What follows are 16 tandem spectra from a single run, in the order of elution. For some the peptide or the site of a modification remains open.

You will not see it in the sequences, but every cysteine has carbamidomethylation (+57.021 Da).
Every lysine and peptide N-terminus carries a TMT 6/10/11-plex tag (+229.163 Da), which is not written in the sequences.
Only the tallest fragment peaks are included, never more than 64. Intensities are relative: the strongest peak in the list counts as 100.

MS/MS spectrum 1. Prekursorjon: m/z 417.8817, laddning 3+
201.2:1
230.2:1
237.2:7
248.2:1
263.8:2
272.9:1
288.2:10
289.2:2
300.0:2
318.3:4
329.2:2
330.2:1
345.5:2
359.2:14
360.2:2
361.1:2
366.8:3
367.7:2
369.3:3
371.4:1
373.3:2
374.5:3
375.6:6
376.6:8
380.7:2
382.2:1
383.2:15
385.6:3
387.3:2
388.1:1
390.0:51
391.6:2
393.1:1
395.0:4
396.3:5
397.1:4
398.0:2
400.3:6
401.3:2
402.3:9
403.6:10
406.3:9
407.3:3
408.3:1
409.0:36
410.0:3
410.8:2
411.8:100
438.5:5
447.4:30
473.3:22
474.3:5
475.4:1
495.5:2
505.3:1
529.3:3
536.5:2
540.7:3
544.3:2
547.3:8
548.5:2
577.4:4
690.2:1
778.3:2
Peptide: no confident match

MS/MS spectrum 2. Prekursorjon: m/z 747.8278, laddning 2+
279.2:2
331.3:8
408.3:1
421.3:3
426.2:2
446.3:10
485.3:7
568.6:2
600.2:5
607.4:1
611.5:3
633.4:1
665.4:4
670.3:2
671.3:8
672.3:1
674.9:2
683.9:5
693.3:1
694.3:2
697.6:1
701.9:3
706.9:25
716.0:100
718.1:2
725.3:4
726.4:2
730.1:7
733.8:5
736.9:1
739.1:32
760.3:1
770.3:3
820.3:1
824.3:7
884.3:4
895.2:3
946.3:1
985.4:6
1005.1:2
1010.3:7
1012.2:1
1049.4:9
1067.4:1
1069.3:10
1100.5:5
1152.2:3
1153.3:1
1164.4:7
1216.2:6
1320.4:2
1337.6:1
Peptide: no reliable match

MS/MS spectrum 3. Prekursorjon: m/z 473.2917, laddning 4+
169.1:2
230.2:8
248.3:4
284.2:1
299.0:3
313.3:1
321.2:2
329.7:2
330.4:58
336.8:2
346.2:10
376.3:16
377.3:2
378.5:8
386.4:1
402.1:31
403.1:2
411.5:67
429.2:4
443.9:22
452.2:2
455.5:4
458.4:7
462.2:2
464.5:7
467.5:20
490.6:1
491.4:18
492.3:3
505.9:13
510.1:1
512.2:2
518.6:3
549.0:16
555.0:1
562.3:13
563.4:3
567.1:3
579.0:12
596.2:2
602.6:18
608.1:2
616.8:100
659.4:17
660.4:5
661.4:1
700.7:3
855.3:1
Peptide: KRYEPVPADK (0.90)
Identified fragments: 616.8 [b6^2] | 411.5 [b6^3] | 330.4 [y4^2] | 443.9 [b7^3] | 467.5 [b8^3] | 491.4 [y2] | 659.4 [y4] | 376.3 [y1] | 562.3 [y3] | 505.9 [b9^3] | 660.4 [y4 13C] | 492.3 [y2 13C] | 567.1 [b5^2] | 518.6 [b4^2] | 563.4 [y3 13C] | 700.7 [b8^2] | 377.3 [y1 13C]

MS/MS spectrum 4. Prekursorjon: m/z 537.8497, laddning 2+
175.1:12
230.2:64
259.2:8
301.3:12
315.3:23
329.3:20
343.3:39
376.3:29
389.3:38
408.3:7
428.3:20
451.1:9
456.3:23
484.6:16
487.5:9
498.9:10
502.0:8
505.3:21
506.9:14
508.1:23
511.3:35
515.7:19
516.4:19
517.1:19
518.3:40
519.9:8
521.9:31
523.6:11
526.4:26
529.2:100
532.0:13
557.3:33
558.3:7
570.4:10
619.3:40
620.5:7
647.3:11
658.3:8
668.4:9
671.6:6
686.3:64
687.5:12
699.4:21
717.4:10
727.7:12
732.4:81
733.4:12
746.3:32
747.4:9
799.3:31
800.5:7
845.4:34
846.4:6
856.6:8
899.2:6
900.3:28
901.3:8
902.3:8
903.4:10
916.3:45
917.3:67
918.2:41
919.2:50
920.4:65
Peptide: no reliable match

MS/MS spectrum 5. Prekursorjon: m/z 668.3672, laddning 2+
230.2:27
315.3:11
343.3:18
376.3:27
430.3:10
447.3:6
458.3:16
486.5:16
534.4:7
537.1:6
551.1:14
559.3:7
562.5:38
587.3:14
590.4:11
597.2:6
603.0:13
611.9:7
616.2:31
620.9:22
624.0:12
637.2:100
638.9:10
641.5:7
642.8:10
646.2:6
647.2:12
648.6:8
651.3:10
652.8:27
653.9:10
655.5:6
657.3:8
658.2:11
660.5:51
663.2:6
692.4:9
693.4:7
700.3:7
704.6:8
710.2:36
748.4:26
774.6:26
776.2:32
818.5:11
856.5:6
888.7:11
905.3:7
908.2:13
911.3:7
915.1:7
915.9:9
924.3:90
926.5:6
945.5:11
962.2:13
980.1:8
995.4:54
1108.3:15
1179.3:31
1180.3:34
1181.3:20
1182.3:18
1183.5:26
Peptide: unknown

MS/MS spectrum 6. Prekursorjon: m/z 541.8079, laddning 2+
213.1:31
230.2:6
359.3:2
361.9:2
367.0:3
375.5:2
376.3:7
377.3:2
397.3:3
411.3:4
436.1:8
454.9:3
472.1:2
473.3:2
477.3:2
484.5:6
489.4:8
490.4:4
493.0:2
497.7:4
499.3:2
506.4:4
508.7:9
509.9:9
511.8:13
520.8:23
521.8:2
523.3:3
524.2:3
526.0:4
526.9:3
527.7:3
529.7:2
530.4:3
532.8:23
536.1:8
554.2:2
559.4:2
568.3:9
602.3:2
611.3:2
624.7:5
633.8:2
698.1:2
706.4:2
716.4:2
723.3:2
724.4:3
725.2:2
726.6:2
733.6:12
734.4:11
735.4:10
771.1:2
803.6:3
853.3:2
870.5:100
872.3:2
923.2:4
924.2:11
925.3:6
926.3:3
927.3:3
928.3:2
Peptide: unassigned

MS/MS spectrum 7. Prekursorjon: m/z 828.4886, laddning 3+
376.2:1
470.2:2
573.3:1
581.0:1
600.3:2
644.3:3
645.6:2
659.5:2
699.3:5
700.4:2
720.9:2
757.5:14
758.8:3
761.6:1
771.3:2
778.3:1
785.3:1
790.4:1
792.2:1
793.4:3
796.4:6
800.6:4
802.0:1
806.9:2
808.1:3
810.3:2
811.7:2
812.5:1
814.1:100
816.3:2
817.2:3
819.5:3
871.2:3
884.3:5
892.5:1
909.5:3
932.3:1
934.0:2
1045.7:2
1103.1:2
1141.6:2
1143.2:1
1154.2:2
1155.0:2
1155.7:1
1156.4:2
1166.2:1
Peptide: no confident match

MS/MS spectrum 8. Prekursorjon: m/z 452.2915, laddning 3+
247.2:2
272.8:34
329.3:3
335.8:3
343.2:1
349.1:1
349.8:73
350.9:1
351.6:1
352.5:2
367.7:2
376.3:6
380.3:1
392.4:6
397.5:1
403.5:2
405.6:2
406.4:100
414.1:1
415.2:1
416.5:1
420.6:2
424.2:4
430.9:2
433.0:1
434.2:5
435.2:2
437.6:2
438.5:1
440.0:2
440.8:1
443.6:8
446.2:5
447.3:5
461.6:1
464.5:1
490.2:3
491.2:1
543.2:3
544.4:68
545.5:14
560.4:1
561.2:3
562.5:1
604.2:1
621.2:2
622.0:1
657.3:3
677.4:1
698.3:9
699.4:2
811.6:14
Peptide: no reliable match

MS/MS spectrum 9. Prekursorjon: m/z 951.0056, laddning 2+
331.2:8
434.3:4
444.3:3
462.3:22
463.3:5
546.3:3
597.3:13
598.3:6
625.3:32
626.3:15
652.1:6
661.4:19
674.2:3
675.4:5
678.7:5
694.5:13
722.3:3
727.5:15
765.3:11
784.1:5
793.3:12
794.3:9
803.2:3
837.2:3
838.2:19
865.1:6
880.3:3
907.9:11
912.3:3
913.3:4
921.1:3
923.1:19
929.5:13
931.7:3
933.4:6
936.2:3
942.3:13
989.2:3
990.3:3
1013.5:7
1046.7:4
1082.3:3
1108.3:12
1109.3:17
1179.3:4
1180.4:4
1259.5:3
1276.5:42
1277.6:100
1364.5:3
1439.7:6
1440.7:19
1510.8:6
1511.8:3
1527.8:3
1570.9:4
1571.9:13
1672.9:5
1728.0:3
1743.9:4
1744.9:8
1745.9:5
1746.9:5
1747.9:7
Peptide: TMYPAPVTSSVYLSR (0.90)
Identified fragments: 1276.5 [y12] | 625.3 [b3] | 462.3 [b2] | 626.3 [b3 13C] | 694.5 [a4] | 597.3 [a3] | 1108.3 [y10] | 793.3 [b5] | 765.3 [a5] | 331.2 [b1] | 1439.7 [y13] | 463.3 [b2 13C] | 434.3 [a2] | 1570.9 [y14] | 1259.5 [y12-17] | 444.3 [b2-18] | 912.3 [y8] | 722.3 [b4]

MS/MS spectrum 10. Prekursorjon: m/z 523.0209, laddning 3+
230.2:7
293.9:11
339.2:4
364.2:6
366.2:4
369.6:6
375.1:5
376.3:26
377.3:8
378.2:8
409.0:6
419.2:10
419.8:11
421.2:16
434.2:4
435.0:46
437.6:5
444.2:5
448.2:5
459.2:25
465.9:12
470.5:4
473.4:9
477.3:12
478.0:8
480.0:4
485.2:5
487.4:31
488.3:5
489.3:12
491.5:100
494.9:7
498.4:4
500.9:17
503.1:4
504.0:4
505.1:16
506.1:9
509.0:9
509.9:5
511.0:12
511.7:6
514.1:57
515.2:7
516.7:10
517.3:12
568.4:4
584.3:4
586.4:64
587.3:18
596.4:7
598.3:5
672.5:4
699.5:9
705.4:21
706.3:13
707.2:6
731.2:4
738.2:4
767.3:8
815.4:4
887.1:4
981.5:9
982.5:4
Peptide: RLQQLLPLK (0.80); anything else (0.20)
Identified fragments: 491.5 [b6^2] | 586.4 [y3] | 435.0 [b5^2] | 376.3 [y1] | 587.3 [y3 13C] | 489.3 [y2] | 517.3 [prec-18^3] | 293.9 [y3^2] | 981.5 [b6] | 699.5 [y4] | 377.3 [y1 13C] | 596.4 [b8^2] | 568.4 [y3-18] | 982.5 [b6 13C]

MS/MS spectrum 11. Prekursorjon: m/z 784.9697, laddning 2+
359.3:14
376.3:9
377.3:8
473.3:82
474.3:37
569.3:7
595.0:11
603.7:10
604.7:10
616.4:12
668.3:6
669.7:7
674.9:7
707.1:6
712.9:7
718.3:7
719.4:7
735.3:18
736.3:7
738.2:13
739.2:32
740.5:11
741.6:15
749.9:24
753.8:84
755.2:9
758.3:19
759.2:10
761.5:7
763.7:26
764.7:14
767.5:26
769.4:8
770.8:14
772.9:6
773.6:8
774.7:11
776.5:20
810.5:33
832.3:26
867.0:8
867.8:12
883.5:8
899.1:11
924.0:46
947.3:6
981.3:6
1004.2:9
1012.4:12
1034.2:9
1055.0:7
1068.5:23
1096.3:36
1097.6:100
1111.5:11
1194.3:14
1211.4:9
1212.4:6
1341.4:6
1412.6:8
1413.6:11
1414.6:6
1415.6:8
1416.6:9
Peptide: EPLVDVVDPK (0.60); anything else (0.40)
Identified fragments: 473.3 [y2] | 359.3 [b1] | 376.3 [y1] | 769.4 [y5-17] | 883.5 [y6-18] | 569.3 [b3] | 668.3 [b4]

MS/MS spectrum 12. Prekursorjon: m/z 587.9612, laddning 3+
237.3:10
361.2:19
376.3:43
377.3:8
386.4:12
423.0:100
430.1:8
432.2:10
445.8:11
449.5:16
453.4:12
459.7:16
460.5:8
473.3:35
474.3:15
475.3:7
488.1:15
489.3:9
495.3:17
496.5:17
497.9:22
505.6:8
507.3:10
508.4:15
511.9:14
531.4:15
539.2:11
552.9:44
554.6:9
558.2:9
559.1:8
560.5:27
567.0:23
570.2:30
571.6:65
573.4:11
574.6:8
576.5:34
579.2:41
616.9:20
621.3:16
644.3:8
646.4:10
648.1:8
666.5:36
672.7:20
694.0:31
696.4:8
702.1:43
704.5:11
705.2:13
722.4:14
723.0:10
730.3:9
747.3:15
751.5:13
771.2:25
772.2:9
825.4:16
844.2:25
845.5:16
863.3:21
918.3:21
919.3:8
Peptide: no peptide assigned

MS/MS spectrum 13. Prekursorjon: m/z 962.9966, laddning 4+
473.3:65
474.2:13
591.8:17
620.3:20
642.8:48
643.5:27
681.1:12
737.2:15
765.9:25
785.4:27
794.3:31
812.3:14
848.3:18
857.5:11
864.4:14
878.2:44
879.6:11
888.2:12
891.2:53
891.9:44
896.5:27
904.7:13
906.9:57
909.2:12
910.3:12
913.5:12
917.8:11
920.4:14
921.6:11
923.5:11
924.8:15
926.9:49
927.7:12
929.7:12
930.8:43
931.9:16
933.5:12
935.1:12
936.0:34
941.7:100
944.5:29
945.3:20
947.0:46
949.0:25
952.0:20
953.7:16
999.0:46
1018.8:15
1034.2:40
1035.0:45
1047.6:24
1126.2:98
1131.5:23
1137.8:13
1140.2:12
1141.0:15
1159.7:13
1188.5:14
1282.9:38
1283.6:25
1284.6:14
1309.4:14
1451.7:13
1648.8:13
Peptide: no confident match

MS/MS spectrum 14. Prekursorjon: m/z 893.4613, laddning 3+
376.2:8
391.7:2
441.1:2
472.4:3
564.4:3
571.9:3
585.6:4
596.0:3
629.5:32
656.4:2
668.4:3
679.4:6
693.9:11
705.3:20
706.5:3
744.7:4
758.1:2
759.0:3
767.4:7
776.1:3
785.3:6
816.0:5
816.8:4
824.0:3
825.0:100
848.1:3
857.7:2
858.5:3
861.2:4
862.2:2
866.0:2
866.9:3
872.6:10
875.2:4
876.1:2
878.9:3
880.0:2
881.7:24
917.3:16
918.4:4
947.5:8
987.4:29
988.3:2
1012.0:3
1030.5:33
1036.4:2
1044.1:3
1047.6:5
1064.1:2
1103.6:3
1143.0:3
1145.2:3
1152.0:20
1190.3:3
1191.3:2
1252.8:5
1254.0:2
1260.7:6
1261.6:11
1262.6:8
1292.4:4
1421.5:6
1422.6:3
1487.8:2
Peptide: NQLAEKDEFDIPDLTDNSR (0.99)
Identified fragments: 825.0 [b10^2] | 1030.5 [y9] | 629.5 [b7^2] | 987.4 [b13^2] | 881.7 [b11^2] | 705.3 [y6] | 1152.0 [b16^2] | 917.3 [y8] | 693.9 [b8^2] | 872.6 [b11-18^2] | 947.5 [y14^2] | 376.2 [y3] | 1421.5 [y12] | 785.3 [b5] | 1047.6 [y16^2] | 1252.8 [b18^2] | 918.4 [y8 13C] | 1292.4 [y11] | 1012.0 [y15^2] | 706.5 [y6 13C] | 1044.1 [b14^2] | 1422.6 [y12 13C] | 472.4 [b2] | 656.4 [b4]

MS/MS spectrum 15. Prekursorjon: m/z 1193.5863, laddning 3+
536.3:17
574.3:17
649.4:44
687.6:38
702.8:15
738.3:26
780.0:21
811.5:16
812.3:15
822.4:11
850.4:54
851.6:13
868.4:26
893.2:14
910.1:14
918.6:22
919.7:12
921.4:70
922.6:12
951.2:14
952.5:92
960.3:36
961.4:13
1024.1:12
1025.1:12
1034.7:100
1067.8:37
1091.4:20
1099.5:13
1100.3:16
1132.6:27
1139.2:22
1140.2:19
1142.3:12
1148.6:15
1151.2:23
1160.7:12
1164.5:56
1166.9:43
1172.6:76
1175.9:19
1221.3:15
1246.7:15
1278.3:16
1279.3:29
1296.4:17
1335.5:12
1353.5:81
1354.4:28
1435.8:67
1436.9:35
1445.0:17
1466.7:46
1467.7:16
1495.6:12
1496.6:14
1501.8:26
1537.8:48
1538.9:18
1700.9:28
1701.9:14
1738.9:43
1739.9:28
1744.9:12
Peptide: LKEAQNTCAM[+15.9949]LTTFNEIDMSNIQEM[+15.9949]R (0.65); LKEAQNTCAM[+15.9949]LTTFNEIDM[+15.9949]SNIQEMR (0.25)
Identified fragments, taking the likeliest candidate: 1164.5 [b16^2] | 960.3 [b13-18^2] | 738.3 [b9^2] | 868.4 [b11^2] | 918.6 [b12^2] | 811.5 [b10^2 or b3-18] | 1278.3 [b18^2] | 1496.6 [y12 13C] | 893.2 [y7] | 1099.5 [b15^2] | 1495.6 [y12]

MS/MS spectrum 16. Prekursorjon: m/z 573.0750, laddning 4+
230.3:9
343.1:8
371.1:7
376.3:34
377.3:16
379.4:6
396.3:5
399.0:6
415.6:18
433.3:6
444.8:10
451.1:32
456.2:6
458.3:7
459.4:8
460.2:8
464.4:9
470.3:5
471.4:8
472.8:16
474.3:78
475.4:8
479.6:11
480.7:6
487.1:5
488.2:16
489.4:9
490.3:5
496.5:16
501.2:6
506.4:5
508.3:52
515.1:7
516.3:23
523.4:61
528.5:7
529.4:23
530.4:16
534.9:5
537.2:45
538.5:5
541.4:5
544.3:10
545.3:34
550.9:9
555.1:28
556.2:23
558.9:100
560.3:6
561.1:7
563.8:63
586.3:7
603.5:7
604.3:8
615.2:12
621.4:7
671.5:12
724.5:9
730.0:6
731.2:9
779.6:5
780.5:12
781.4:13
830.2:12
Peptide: unknown

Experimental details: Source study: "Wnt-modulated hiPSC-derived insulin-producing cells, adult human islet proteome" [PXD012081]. Sample from Homo sapiens. Experimental condition: run type: fraction series; material: hiPSC-derived pancreatic endocrine cells and adult pancreatic islets (mixed in TMT pool); extract: basic pH reversed-phase peptide fraction. The proteins had been digested by trypsin. Acquisition details: instrument Orbitrap Fusion, fragmentation CID. Fragment tolerance: 0.5 m/z.